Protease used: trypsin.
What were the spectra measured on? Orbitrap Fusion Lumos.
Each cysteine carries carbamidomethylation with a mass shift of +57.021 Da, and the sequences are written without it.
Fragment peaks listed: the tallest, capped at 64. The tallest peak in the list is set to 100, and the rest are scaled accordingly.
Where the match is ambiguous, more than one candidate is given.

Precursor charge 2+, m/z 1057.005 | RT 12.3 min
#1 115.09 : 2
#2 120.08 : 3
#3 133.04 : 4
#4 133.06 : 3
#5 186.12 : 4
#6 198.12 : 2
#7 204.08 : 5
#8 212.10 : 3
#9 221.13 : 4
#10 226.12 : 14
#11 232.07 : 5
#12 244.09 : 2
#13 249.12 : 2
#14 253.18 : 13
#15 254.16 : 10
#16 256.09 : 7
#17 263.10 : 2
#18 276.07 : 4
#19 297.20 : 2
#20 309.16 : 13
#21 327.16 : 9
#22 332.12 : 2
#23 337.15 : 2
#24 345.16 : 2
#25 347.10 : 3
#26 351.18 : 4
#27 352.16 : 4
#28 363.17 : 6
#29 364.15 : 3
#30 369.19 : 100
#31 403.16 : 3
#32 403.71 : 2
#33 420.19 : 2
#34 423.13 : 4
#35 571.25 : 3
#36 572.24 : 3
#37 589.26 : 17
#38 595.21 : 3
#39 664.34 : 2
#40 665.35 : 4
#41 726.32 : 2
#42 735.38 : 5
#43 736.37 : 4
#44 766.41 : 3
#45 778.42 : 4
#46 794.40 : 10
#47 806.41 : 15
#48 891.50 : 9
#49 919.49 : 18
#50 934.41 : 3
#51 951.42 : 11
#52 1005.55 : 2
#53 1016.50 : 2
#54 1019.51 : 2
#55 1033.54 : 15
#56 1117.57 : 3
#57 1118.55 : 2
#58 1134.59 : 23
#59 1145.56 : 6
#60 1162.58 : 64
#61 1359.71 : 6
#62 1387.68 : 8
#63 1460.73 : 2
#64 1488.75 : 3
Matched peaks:
| m/z | ion |
|---|---|
| 120.08 | immonium F |
| 133.04 | immonium C(cam) |
| 198.12 | internal PQ-CO |
| 204.08 | internal CA-CO |
| 221.13 | internal TF-CO |
| 226.12 | internal PQ |
| 232.07 | internal CA |
| 244.09 | internal NE |
| 249.12 | internal TF |
| 254.16 | b(2) |
| 263.10 | internal FD |
| 276.07 | internal DC |
| 309.16 | internal PQT-H2O |
| 327.16 | internal PQT |
| 345.16 | y(3)-H2O |
| 347.10 | internal DCA |
| 351.18 | b(3)-H2O |
| 352.16 | b(3)-NH3 |
| 363.17 | y(3) |
| 364.15 | internal TFD |
| 369.19 | b(3) |
| 423.13 | internal FDC |
| 589.26 | internal PQTFD |
| 664.34 | b(6) |
| 726.32 | y(6) |
| 735.38 | b(7) |
| 778.42 | a(8) |
| 806.41 | b(8) |
| 891.50 | a(9) |
| 919.49 | b(9) |
| 951.42 | y(8) |
| 1005.55 | a(10) |
| 1033.54 | b(10) |
| 1134.59 | a(11) |
| 1145.56 | b(11)-NH3 |
| 1162.58 | b(11) |
| 1387.68 | b(13) |
| 1488.75 | b(14) |
Peptide: RPDPPTAALNEPQTFDCAL
Posterior probability: 99%
Formula: C91H141N25O31S; Explained intensity: 81%; Order not fixed by the main ion series: R1-P2, P4-T6, P12-Q13, F15-D16, C17-L19